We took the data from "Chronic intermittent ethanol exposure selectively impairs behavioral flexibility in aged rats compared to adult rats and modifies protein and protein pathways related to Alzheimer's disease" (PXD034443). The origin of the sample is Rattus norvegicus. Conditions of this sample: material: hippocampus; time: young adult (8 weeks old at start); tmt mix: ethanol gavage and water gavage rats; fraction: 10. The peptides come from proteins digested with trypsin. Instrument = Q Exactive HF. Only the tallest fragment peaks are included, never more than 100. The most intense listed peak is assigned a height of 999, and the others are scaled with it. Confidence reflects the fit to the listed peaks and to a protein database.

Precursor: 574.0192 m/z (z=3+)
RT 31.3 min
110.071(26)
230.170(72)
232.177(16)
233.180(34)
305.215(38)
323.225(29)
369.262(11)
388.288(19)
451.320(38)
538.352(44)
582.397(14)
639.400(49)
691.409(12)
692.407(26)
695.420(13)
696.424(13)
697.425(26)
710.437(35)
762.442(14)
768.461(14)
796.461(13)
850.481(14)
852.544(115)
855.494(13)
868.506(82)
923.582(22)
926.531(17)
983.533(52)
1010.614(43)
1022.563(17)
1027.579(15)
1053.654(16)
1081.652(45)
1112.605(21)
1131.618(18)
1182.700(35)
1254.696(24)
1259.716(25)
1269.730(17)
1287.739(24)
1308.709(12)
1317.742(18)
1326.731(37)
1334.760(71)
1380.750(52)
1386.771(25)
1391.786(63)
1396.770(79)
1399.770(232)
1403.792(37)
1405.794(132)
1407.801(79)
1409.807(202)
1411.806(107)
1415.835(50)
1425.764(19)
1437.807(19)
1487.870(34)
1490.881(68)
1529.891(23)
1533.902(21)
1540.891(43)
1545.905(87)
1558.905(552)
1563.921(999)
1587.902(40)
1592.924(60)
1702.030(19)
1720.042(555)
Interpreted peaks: precursor 1720.042; b2 852.544; y6 868.506; y7 983.533; y3 639.400; b5 1081.652; y2 538.352; b4 1010.614; y1 451.320; cleaved tag 305.215; y4 710.437; b6 1182.700; b3 923.582; b7 1269.730; a5 1053.654; b1++ 369.262
Proposed sequence: [TMTpro]-K[TMTpro]DASATSK[TMTpro] 0.90
Mods: a TMTpro tag on the N-terminus, a TMTpro tag on K1 and a TMTpro tag on K8 | Molecular formula: C56[13C]21H133N13[15N]6O23 | Mass error: +0.5 ppm | Backbone bonds with an ion: 7 of 7 | Protein match: Matrin-3 (Matr3, P43244) | Protein's organism: Rattus norvegicus | Residues whose order the peaks leave open: none